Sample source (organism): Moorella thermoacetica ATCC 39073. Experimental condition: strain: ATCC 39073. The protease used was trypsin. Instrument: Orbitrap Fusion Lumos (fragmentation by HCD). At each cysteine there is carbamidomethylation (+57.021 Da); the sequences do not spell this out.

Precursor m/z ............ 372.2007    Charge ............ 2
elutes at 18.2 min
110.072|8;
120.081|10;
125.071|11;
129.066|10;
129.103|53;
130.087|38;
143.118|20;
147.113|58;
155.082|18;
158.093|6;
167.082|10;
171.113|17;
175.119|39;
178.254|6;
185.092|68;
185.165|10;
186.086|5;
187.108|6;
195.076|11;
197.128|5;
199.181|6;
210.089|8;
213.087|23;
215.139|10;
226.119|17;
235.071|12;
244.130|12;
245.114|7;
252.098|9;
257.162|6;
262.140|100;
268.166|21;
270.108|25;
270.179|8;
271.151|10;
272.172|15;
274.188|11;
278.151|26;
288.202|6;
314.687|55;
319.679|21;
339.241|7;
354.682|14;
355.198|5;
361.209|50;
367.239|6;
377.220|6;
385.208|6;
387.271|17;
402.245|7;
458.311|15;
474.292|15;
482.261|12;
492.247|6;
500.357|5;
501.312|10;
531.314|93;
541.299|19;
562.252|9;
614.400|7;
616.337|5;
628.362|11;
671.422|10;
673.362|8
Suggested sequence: DPGLVDK
Probability correct: 99%
Chemical formula: C32H54N8O12
Calculated mass: 742.3861 Da
Error: +1.0 ppm
Explained intensity: 63%
Cleavages seen: 6 of 6
Measured neutral mass: 742.387 Da
Order taken from the database: none
Assigned peaks:
- 129.103: y_1-H2O
- 130.087: y_1-NH3
- 143.118: internal GL-CO
- 147.113: y_1
- 155.082: internal PG
- 171.113: internal GL
- 185.092: a_2
- 195.076: b_2-H2O
- 213.087: b_2
- 244.130: y_2-H2O
- 245.114: y_2-NH3
- 252.098: b_3-H2O
- 262.140: y_2
- 268.166: internal PGL
- 270.108: b_3
- 270.179: internal GLV
- 314.687: y_6 2+
- 361.209: y_3
- 385.208: internal GLVD
- 474.292: y_4
- 482.261: b_5
- 531.314: y_5
- 628.362: y_6
Another precursor seems to contribute: AGNIIVR/2 at m/z 371.73, with b_2 129.066, y_1 175.119, y_2 274.188, y_3 387.271, y_4 500.357, y_5 614.400, y_6 671.422